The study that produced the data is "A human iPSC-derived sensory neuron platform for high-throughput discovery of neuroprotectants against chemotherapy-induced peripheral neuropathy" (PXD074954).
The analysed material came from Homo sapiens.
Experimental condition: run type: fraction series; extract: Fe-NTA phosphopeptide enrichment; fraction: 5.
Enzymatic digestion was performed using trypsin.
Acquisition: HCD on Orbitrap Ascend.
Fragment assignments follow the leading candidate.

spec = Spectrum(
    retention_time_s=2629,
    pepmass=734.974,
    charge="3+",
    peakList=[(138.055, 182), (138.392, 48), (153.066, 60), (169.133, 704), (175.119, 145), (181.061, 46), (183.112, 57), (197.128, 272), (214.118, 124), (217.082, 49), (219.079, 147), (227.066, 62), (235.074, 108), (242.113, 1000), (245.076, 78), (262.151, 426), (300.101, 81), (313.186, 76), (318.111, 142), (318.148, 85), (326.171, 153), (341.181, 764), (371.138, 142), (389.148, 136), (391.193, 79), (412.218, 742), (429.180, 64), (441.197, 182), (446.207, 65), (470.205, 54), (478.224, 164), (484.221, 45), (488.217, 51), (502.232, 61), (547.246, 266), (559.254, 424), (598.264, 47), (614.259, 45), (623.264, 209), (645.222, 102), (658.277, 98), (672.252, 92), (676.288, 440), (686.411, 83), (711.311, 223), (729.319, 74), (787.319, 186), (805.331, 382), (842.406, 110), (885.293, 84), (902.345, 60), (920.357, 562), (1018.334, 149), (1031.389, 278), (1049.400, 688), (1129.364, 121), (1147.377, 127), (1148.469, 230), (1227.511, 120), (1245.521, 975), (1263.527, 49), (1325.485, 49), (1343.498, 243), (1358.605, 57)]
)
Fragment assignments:
- 175.119: y1+ +R
- 262.151: y2+ +S
- 391.193: y3+ +E
- 478.224: y4+ +S
- 645.222: y5+ +S[+79.9663]
- 1018.334: y8+ +DEE
- 1147.377: y9+ +E
- 1343.498: y11+ +PV
- 672.252: y11++
- 242.113: b2+ +[+42.0106]-AQ
- 341.181: b3+ +V
- 412.218: b4+ +A
- 559.254: b5+ +M[+15.9949]
- 547.246: y5-H3PO4+
- 676.288: y6-H3PO4+
- 805.331: y7-H3PO4+
- 885.293: y7-H2O+
- 920.357: y8-H3PO4+
- 1049.400: y9-H3PO4+
- 1129.364: y9-H2O+
- 1148.469: y10-H3PO4+
- 1245.521: y11-H3PO4+
- 1325.485: y11-H2O+
- 623.264: y11-H3PO4++
- 1358.605: y12-H3PO4+
- 729.319: b7-H2O+
- 842.406: b8-H2O+
- 214.118: a2+
- 313.186: a3+
- 169.133: internal-PV-CO
- 197.128: internal-PV
- 217.082: internal-SE
- 219.079: internal-AM[+15.9949]
- 227.066: internal-ED-H2O
- 235.074: internal-M[+15.9949]S
- 245.076: internal-ED
- 318.148: internal-VAM[+15.9949]
- 326.171: internal-PVE
- 441.197: internal-PVED
- 446.207: internal-QVAM[+15.9949]
Ranking: {"[+42.0106]-AQVAM[+15.9949]STLPVEDEES[+79.9663]SESR": "98%"}
Mods: acetylation on the N-terminus, oxidation on M5 and phosphorylation on S15
Elemental formula: C85H140N23O41PS
Theoretical neutral mass: 2201.9035 Da
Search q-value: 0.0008
Source protein: General transcription factor II-I (GTF2I, P78347)
Protein positions: 2-20
Stretches of unproven order: A1-Q2, S6-L8, P9-V10, D12-E14